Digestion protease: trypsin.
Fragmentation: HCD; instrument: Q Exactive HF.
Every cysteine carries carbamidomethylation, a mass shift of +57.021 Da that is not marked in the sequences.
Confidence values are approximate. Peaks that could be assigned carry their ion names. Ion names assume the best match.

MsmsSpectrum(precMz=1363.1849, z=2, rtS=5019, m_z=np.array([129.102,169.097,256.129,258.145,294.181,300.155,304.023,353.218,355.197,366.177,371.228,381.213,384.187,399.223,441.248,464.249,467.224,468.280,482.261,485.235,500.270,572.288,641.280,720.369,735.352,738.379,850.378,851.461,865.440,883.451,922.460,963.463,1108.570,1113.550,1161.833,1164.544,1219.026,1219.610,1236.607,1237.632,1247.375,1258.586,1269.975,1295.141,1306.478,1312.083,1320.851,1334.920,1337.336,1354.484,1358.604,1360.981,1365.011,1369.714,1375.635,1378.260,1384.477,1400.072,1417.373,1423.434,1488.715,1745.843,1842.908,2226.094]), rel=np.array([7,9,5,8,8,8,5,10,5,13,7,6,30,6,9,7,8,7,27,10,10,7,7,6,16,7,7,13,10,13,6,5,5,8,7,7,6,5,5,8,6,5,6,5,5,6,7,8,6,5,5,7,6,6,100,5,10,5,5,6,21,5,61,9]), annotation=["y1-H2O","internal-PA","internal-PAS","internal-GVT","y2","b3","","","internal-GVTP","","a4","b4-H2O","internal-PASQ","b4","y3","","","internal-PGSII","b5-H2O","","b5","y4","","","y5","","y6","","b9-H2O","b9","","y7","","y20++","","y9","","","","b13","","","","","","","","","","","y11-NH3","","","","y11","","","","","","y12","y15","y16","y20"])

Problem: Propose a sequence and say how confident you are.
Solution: EIGVTPASQPGSIIPNSNLDYMFFK
How sure: 99%

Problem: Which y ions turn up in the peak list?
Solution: y2, y3, y4, y5, y6, y7, y9, y11, y12, y15, y16 and y20.